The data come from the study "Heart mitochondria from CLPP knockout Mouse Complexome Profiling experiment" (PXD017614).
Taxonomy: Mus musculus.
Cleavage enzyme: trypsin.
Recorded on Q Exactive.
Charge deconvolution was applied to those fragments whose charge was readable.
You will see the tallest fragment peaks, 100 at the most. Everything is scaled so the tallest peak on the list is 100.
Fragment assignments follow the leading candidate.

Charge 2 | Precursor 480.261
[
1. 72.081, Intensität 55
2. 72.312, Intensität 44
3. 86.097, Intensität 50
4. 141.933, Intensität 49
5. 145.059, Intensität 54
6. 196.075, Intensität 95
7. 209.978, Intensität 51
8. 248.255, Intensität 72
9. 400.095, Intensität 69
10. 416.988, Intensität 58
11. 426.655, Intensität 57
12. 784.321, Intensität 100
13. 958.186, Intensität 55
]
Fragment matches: none made
Proposed sequence: not identified
Observed mass: 958.507 Da